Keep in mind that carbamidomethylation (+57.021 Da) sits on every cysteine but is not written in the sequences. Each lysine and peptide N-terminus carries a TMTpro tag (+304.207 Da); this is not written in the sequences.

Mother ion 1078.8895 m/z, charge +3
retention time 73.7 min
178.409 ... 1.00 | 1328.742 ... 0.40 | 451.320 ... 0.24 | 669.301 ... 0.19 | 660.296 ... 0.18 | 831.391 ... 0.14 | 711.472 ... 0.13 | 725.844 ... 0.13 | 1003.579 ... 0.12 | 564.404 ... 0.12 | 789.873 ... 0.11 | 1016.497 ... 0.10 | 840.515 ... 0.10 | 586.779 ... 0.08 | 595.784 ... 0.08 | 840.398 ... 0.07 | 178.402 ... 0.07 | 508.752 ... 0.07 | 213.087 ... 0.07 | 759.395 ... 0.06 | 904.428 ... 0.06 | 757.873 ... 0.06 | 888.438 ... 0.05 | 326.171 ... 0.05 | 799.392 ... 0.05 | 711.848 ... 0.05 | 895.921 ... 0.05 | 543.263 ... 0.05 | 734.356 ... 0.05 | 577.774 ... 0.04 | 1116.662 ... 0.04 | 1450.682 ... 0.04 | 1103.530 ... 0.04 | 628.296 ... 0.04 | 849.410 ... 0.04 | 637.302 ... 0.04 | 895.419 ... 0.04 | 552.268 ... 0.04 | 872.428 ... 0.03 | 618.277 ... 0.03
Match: STHEEQSSM[+15.9949]IQTQVPDIYEFLK (99%)
Chemical formula: C130[13C]14H226N30[15N]4O47S
Theoretical neutral mass: 3233.6411 Da
Intensity explained: 66%
Protein: CASP8-associated protein 2 (CASP8AP2, Q9UKL3)
Taxon: Homo sapiens
Measured neutral mass: 3233.647 Da
Ion assignments: 451.32 (y1) | 564.40 (y2) | 711.47 (y3) | 840.52 (y4) | 1003.58 (y5) | 1116.66 (y6) | 1328.74 (y8) | 759.40 (b4) | 888.44 (b5) | 1016.50 (b6) | 508.75 (b6(2+)) | 1103.53 (b7) | 552.27 (b7(2+)) | 595.78 (b8(2+)) | 669.30 (b9(2+)) | 1450.68 (b10) | 725.84 (b10(2+)) | 789.87 (b11(2+)) | 840.40 (b12(2+)) | 904.43 (b13(2+)) | 543.26 (b7-18(2+)) | 586.78 (b8-18(2+)) | 660.30 (b9-18(2+)) | 831.39 (b12-18(2+)) | 895.42 (b13-18(2+)) | 895.92 (b13-17(2+)) | 213.09 (internal-PD) | 326.17 (internal-PDI) | 618.28 (internal-PDIYE)

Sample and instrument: The sample was prepared from Homo sapiens. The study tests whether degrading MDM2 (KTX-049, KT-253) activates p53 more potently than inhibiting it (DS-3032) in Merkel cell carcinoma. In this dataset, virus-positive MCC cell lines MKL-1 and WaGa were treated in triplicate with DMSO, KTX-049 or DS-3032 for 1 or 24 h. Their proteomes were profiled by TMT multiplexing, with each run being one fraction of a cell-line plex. The sample was digested using trypsin. Acquired on Orbitrap Fusion Lumos with HCD.